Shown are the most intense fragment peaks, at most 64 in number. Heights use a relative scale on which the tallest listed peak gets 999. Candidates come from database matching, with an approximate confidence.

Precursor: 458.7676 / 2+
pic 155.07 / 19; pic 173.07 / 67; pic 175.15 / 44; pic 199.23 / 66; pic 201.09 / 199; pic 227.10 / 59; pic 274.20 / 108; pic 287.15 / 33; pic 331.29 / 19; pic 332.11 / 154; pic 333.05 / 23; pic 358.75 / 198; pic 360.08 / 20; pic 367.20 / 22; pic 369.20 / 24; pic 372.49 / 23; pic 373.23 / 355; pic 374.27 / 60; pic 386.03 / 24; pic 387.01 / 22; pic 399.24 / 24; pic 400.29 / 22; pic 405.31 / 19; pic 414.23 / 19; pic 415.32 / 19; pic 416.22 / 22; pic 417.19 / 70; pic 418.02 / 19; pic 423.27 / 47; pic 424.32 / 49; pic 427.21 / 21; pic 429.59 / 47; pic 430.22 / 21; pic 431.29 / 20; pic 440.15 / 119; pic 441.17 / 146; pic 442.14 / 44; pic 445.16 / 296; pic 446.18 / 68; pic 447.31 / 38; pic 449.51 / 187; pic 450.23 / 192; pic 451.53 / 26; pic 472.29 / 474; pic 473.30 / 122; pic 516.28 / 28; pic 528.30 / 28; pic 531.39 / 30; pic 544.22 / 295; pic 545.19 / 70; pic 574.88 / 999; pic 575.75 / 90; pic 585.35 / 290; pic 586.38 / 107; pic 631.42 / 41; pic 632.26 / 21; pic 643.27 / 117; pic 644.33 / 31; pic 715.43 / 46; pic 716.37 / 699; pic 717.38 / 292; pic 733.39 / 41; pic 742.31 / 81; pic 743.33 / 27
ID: AEMLVVVR, probability 99%
Modified residues: none; Molecular formula: C40H73N11O11S; Calculated mass: 915.5212 Da; Precursor mass error: -0.6 ppm; Explained intensity: 61%; Bonds covered: 6 of 7; Species: Chlamydomonas reinhardtii
Assignments: 173.07 [a2] | 175.15 [y1] | 201.09 [b2] | 274.20 [y2] | 332.11 [b3] | 358.75 [y6^2+] | 373.23 [y3] | 374.27 [y3 13C] | 417.19 [a4] | 427.21 [b4-18] | 445.16 [b4] | 446.18 [b4 13C] | 472.29 [y4] | 473.30 [y4 13C] | 516.28 [a5] | 544.22 [b5] | 545.19 [b5 13C] | 585.35 [y5] | 586.38 [y5 13C] | 643.27 [b6] | 644.33 [b6 13C] | 716.37 [y6] | 717.38 [y6 13C] | 742.31 [b7] | 743.33 [b7 13C]

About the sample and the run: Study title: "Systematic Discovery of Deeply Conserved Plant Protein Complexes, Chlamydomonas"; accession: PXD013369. The biological material was derived from Chlamydomonas reinhardtii. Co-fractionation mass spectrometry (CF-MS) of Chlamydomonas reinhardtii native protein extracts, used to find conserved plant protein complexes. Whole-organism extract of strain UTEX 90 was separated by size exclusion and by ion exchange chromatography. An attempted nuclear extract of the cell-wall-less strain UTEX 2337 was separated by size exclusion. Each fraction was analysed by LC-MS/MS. The protein sample was treated with trypsin for digestion. The technique used to fragment the peptides was CID. Fragment m/z values are accurate only to about 0.5.